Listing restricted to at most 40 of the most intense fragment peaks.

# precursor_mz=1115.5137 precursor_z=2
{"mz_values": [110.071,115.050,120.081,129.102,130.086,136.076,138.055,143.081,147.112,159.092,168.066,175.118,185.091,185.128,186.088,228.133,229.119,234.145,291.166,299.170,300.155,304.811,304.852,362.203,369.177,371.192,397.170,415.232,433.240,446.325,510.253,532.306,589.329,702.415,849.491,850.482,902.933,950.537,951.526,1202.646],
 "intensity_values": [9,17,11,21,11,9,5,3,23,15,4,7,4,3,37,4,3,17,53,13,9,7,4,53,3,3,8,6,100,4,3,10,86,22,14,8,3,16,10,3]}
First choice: ALDC[Carbamidomethyl]TTAGWGSC[Carbamidomethyl]TFIGVAAGSK, 99%
PTMs: carbamidomethylation on C4 and carbamidomethylation on C12
Chemical formula: C95H148N26O32S2
Calculated mass: 2229.0194 Da
Precursor mass error: -3.0 ppm
Protein match: All-trans-retinol dehydrogenase [NAD(+)] ADH4 (ADH4, P08319)
Location: 284-305
Taxon: Homo sapiens
Fragment annotation: 120.081 [imm. F]; 129.102 [y1-H2O]; 130.086 [y1-NH3]; 143.081 [internal AA]; 147.112 [y1]; 159.092 [imm. W]; 185.128 [b2]; 228.133 [internal GVA]; 229.119 [internal LD]; 234.145 [y2]; 291.166 [y3]; 299.170 [internal GVAA]; 300.155 [b3]; 362.203 [y4]; 415.232 [y5-H2O]; 433.240 [y5]; 532.306 [y6]; 589.329 [y7]; 702.415 [y8]; 950.537 [y10]

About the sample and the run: Sample organism: Homo sapiens. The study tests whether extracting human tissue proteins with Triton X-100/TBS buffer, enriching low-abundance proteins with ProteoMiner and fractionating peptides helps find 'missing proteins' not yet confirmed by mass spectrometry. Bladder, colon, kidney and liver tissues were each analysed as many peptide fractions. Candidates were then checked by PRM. Fragmentation: HCD.